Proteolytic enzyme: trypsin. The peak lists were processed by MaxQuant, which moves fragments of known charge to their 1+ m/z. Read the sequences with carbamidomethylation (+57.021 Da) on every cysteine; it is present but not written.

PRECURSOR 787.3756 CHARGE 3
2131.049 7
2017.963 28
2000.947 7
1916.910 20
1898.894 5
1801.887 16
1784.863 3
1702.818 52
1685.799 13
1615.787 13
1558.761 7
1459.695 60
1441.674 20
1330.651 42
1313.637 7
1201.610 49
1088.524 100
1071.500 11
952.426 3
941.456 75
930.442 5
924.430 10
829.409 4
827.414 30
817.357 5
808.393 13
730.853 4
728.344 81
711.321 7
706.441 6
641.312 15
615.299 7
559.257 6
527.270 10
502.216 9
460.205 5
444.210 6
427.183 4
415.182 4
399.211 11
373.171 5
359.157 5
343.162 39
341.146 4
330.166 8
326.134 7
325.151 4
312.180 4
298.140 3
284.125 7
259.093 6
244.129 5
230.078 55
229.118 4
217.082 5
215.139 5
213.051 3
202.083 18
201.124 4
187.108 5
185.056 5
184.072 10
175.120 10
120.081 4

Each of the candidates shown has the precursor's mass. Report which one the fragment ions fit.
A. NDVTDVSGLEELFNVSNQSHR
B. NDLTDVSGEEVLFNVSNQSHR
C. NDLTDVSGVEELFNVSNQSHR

C, i.e. NDLTDVSGVEELFNVSNQSHR.

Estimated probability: 99%
Peak assignments:
  1088.52 y9
  728.34 y6
  941.46 y8
  1459.70 y12
  230.08 b2
  1702.82 y15
  1201.61 y10
  1330.65 y11
  343.16 b3
  827.41 y7
  2017.96 y18
  1916.91 y17
  1441.67 y12-H2O
  202.08 a2
  1801.89 y16
  641.31 y5
  808.39 y14++
  1685.80 y15-NH3
  1615.79 y14
  1071.50 y9-NH3
  399.21 y3
  924.43 y8-NH3
  175.12 y1
  527.27 y4
  330.17 internal-DLT
  711.32 y6-NH3
  2000.95 y18-NH3
  1313.64 y11-NH3
  1558.76 y13
  326.13 b3-NH3
  2131.05 y19
  444.21 b4
  259.09 internal-EE
  244.13 internal-VSG
  373.17 internal-SGVE
  1898.89 y17-H2O
  359.16 internal-DVSG
  217.08 internal-TD
  187.11 internal-VS
  215.14 internal-LT
  312.18 y2
  427.18 b4-NH3
  120.08 imm F
  229.12 internal-DL
  201.12 internal-DL-CO
  325.15 b3-H2O
  415.18 internal-GVEE
  1784.86 y16-NH3
  213.05 b2-NH3